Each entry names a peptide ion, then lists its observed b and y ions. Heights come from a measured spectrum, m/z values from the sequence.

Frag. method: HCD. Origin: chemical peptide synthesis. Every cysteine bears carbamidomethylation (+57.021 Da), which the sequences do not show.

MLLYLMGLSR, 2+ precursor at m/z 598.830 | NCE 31
175.119	52	y1
245.132	747	b2
262.151	51	y2
358.216	271	b3
375.235	32	y3
432.257	289	y4
521.279	62	b4
563.297	506	y5
634.363	16	b5
676.381	674	y6
839.444	999	y7
952.528	914	y8
1065.613	138	y9

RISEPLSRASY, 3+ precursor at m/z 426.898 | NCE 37
182.081	188	y1
269.113	44	y2
270.192	109	b2
357.224	242	b3
397.214	61	y7++
470.272	40	b8++
486.267	999	b4
496.251	38	y4
583.283	836	y5
696.367	354	y6
793.420	133	y7

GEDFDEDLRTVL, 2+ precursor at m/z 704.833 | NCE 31
132.102	96	y1
187.071	532	b2
231.170	46	y2
302.098	673	b3
449.167	42	b4
488.319	283	y4
539.228	32	b9++
564.194	50	b5
589.752	26	b10++
601.403	557	y5
716.430	368	y6
845.473	490	y7
960.500	999	y8
1077.448	150	b9
1107.568	379	y9
1178.496	195	b10
1222.595	360	y10
1277.564	42	b11

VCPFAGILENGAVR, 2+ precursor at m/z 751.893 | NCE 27
175.119	36	y1
260.106	328	b2
274.187	11	y2
345.224	4	y3
402.246	19	y4
500.283	10	y10++
504.228	26	b4
516.289	54	y5
573.817	11	y11++
575.265	60	b5
622.343	999	y12++
632.286	24	b6
645.331	101	y6
702.359	142	y13++
745.370	34	b7
758.416	228	y7
858.454	10	b8
871.500	53	y8
928.521	296	y9
999.558	210	y10
1146.627	52	y11
1243.679	600	y12

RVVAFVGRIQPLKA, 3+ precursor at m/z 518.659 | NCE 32
218.150	176	y2
287.179	15	b5++
336.713	27	b6++
426.282	62	b4
428.287	35	y4
443.275	53	b8++
499.817	64	b9++
563.846	723	b10++
564.848	55	y10++
573.351	111	b5
612.372	57	b11++
668.914	999	b12++
669.429	620	y6
732.962	19	b13++

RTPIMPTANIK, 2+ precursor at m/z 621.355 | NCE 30
147.113	398	y1
258.156	73	b2
260.197	214	y2
348.697	15	b6++
374.240	132	y3
399.221	63	b7++
434.739	40	b8++
445.277	73	y4
468.293	143	b4
491.761	57	b9++
492.781	12	y9++
548.303	108	b10++
599.333	865	b5
643.377	230	y6
774.418	64	y7
797.434	191	b7
868.471	394	b8
982.514	999	b9
984.555	94	y9
1085.602	63	y10
1095.598	287	b10

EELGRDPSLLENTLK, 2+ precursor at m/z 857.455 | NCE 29
147.113	556	y1
259.092	180	b2
260.197	492	y2
361.245	305	y3
372.177	41	b3
442.709	28	b8++
475.287	451	y4
499.251	88	b9++
555.793	137	b10++
585.299	117	b5
604.330	263	y5
620.314	215	b11++
643.359	32	y11++
671.870	51	y12++
677.336	121	b12++
700.326	999	b6
717.414	184	y6
727.860	466	b13++
728.412	566	y13++
784.402	96	b14++
792.933	205	y14++
830.498	49	y7
884.411	127	b8
917.530	37	y8
997.495	526	b9
1014.583	760	y9
1110.579	653	b10
1129.610	101	y10
1239.622	653	b11
1342.733	43	y12
1353.664	229	b12
1454.712	327	b13
1567.796	290	b14

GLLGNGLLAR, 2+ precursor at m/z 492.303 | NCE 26
171.113	240	b2
246.156	66	y2
284.197	95	b3
322.198	25	y6++
341.218	33	b4
359.240	124	y3
407.251	250	y8++
455.261	17	b5
463.793	13	y9++
472.324	55	y4
529.346	238	y5
643.389	243	y6
700.410	999	y7
813.494	405	y8

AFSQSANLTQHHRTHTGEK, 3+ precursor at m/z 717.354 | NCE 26
219.113	228	b2
306.145	77	b3
666.332	103	y11++
779.895	200	y13++
815.414	289	y14++
858.919	851	b15++
858.930	851	y15++
922.959	194	y16++
966.475	999	y17++

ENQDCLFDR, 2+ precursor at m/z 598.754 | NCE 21
175.119	170	y1
244.093	155	b2
290.146	592	y2
355.668	6	y5++
372.151	66	b3
437.214	999	y3
477.211	282	y7++
487.178	58	b4
534.232	137	y8++
550.298	485	y4
647.209	15	b5
710.329	437	y5
760.293	41	b6
825.356	622	y6
907.361	25	b7
953.415	287	y7
1022.388	15	b8
1067.458	7	y8

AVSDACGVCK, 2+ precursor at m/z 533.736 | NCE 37
147.113	86	y1
171.113	533	b2
258.145	46	b3
307.143	999	y2
312.136	27	y5++
347.654	10	y6++
373.172	12	b4
406.212	124	y3
444.209	7	b5
463.233	382	y4
623.264	341	y5
694.301	462	y6
809.328	189	y7
896.360	893	y8

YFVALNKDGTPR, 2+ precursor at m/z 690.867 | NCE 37
175.119	96	y1
272.172	172	y2
311.139	999	b2
337.185	22	y6++
373.219	27	y3
394.206	67	y7++
410.207	263	b3
430.241	885	y4
450.749	67	y8++
481.245	65	b4
486.267	121	y9++
535.801	78	y10++
545.268	309	y5
594.329	7	b5
609.336	33	y11++
673.363	245	y6
787.406	554	y7
900.490	425	y8
971.527	663	y9
1070.595	401	y10
1217.664	41	y11

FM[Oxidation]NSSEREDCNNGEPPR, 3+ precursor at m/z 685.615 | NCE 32
175.119	44	y1
185.116	30	y3++
272.172	25	y2
295.111	204	b2
369.224	392	y3
409.154	29	b3
472.206	5	y8++
496.186	8	b4
498.267	37	y4
555.289	136	y5
556.719	16	b9++
636.735	8	b10++
669.331	71	y6
672.292	54	y11++
693.756	9	b11++
736.813	42	y12++
750.778	7	b12++
779.288	10	b13++
780.329	172	y13++
783.374	33	y7
823.845	246	y14++
880.866	999	y15++
943.405	53	y8
954.384	95	y16++
1058.432	19	y9
1112.431	12	b9
1187.475	7	y10